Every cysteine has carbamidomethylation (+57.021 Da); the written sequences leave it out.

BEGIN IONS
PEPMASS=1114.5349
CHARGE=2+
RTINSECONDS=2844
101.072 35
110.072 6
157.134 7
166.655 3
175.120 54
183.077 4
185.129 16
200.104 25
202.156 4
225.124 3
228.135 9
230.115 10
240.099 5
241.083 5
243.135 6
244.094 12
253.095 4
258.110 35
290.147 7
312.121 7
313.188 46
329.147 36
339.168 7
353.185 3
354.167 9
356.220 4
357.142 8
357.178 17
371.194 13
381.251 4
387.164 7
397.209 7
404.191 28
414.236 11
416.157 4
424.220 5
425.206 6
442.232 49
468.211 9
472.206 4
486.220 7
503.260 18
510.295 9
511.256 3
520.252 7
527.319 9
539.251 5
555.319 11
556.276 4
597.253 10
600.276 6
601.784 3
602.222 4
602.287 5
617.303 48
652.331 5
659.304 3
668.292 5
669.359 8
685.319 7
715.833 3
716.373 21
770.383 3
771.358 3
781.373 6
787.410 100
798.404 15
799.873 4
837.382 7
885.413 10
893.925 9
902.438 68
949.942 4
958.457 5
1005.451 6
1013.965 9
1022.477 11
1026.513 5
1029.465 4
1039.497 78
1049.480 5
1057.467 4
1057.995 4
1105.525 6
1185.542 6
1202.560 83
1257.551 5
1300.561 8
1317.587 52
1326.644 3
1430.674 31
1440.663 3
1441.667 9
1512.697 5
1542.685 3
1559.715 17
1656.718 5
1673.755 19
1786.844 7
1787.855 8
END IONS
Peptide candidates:
#1 IAQELNELDYHDAVNVNDR, very strong
Modifications: none
Elemental formula: C94H146N28O35
Calculated monoisotopic mass: 2227.0505 Da
Precursor mass error: +2.1 ppm
Share of listed intensity explained: 89%
Protein match: Alpha-actinin-2 (ACTN2, P35609)
Position in protein: 464-482
Observed mass: 2227.055 Da
Peak assignments:
175.120  y1
290.147  y2
404.191  y3
503.260  y4
617.303  y5
716.373  y6
787.410  y7
902.438  y8
1039.497  y9
520.252  y9++
1202.560  y10
601.784  y10++
1317.587  y11
659.304  y11++
1430.674  y12
715.833  y12++
1559.715  y13
1673.755  y14
837.382  y14++
1786.844  y15
893.925  y15++
1022.477  y17++
1057.995  y18++
185.129  b2
313.188  b3
442.232  b4
555.319  b5
669.359  b6
798.404  b7
1026.513  b9
1326.644  b11
1441.667  b12
1512.697  b13
387.164  y3-NH3
600.276  y5-NH3
770.383  y7-NH3
885.413  y8-NH3
1185.542  y10-NH3
1300.561  y11-NH3
1542.685  y13-NH3
771.358  y13-H2O++
949.942  y16-NH3++
1013.965  y17-NH3++
1049.480  y18-NH3++
424.220  b4-H2O
425.206  b4-NH3
652.331  b6-NH3
781.373  b7-NH3
157.134  a2
414.236  a4
527.319  a5
1105.525  precursor-H2O++
200.104  int(AQ)
225.124  int(EL-H2O)
228.135  int(LN)
230.115  int(QE-CO)
240.099  int(QE-H2O)
243.135  int(EL)
244.094  int(NE)
253.095  int(HD)
258.110  int(QE)
329.147  int(AQE)
339.168  int(ELN-H2O)
353.185  int(QEL-H2O)
357.178  int(ELN)
371.194  int(QEL)
416.157  int(DYH)
472.206  int(NELD)
486.220  int(ELNE)
101.072  imm Q
110.072  imm H
602.287  y10++ isotope
1787.855  y15 isotope

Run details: The sample under study is from Homo sapiens. Experimental condition: clinical group: histologically normal; time: adult; material: heart; extract: basic reversed-phase peptide fractionation; method: basic reversed-phase fractionation, LTQ Orbitrap Velos; fraction: 19. The method of fragmentation was HCD.